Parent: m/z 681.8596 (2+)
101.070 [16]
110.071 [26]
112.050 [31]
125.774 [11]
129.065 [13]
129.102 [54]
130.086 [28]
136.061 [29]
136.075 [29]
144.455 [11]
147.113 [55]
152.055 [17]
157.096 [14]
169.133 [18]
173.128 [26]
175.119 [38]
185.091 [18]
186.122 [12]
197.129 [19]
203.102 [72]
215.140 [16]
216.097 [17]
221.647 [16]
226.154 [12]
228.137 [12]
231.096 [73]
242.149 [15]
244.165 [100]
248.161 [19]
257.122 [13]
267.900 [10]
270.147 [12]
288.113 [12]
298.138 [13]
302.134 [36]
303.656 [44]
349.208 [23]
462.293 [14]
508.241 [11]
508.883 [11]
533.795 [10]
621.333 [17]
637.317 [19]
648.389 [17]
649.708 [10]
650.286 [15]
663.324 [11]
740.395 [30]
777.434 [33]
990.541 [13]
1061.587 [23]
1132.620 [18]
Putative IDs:
1. TEAANVEK(+58.01)ITTK	75%
Peak labels: 231.096 b2, 203.102 a2, 147.113 y1, 129.102 y1-H2O, 302.134 b3, 777.434 y6, 130.086 y1-NH3, 1061.587 y9, 349.208 y3, 248.161 y2, 1132.620 y10, 648.389 y5, 462.293 y4, 990.541 y8, 257.122 int. AAN

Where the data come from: Organisms in this study: Caenorhabditis elegans and Homo sapiens. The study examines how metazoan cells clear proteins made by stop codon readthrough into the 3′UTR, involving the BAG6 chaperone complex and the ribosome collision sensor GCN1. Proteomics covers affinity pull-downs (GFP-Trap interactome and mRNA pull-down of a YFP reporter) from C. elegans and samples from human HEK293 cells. The proteins were cleaved with trypsin. These are HCD spectra acquired on Q Exactive HF.